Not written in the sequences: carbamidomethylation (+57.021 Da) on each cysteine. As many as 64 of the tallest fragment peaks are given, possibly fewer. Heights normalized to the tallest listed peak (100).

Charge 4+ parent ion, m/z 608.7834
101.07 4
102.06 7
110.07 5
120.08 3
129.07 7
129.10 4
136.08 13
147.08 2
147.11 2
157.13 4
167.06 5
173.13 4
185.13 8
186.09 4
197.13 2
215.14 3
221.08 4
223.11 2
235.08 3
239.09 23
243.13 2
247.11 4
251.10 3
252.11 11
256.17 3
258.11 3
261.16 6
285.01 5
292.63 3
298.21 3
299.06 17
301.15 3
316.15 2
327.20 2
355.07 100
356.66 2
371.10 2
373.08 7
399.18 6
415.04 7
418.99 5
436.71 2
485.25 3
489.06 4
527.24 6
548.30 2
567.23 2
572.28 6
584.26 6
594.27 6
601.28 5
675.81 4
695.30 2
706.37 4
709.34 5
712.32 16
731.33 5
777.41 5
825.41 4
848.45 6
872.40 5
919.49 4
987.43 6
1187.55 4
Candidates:
1) NHFQGQIEQYSIDYHSSHNK - secure, 99%
Theoretical neutral mass: 2431.0941 Da | Precursor error: +4.3 ppm | Bond coverage: 15 of 19 | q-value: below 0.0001 | Protein match: Uncharacterized protein (CHLRE_12g531800v5, A8IVW2) | Protein positions: 47-66
Peak labels: b6 (712.32), imm. Y (136.08), b2 (252.11), imm. E (102.06), b3 (399.18), b4 (527.24), b5 (584.26), y5 (572.28), y8 (987.43), y10^2+ (594.27), y2 (261.16), imm. H (110.07), y12-17^2+ (731.33), y6 (709.34), y7 (872.40), y11^2+ (675.81), imm. Q (101.07), y10 (1187.55), y1-18 (129.10), b7 (825.41), b5^2+ (292.63), b2-17 (235.08), y4 (485.25), imm. F (120.08), b5-17 (567.23), y1 (147.11), b6^2+ (356.66), b6-17 (695.30), int. SID (316.15), y7^2+ (436.71)

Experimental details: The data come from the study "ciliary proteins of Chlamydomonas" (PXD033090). The sample derives from Chlamydomonas reinhardtii. Conditions of this sample: strain: 21gr (CC-1690, mt+); genotype: wild type; material: cilia. Proteolytic enzyme: trypsin. Precursors were fragmented using HCD; instrument: Q Exactive HF.